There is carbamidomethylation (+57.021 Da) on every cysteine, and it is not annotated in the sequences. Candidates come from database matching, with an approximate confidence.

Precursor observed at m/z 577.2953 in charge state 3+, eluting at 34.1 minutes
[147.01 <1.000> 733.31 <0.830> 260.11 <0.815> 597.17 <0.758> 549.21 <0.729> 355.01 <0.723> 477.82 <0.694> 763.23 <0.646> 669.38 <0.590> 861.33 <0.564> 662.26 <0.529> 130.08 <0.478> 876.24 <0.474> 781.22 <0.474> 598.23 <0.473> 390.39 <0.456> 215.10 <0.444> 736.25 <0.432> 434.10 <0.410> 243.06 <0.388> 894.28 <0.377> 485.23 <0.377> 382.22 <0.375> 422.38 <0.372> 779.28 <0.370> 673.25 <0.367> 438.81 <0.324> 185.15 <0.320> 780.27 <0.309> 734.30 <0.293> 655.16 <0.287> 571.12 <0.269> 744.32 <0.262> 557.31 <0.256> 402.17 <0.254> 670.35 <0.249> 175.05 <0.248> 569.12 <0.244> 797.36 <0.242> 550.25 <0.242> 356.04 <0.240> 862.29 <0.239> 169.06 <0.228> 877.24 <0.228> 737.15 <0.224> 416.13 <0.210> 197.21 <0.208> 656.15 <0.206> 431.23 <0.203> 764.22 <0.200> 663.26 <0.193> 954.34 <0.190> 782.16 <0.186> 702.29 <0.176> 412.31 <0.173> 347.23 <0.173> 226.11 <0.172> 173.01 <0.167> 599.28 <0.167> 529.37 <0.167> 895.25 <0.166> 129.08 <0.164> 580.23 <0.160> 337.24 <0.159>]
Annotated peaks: 733.31 (y6+); 549.21 (y4+); 861.33 (y7+); 662.26 (y5+); 215.10 (a2+); 243.06 (b2+); 673.25 (b6+); 734.30 (y6+ 13C); 655.16 (b6-H2O+); 744.32 (y13++); 402.17 (y3+); 175.05 (y1+); 550.25 (y4+ 13C); 862.29 (y7+ 13C); 431.23 (y7++); 663.26 (y5+ 13C); 529.37 (y9++); 337.24 (b6++)
Peptide: EIMQNGPVQAIM[+15.9949]QVR
Chance of being right: 0.99
Other contenders: nothing close
Formula: C72H124N22O23S2
Calculated mass: 1728.8651 Da
Error: -0.6 ppm
Matched intensity: 28%
Protein match: Tubulointerstitial nephritis antigen (TINAG, Q9UJW2)
Observed mass: 1728.864 Da
Residues whose order the peaks leave open: E1-I2, M3-G6, P7-V8, Q13-V14

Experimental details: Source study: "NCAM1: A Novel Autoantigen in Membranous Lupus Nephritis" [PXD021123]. Organism of origin: Homo sapiens. Conditions of this sample: material: frozen kidney biopsy tissue; extract: IgG co-immunoprecipitation (protein G beads). The digest was prepared with trypsin. MS2 spectra: HCD, acquired on Orbitrap Fusion Lumos. The fragment scans are low resolution (about ±0.5 m/z).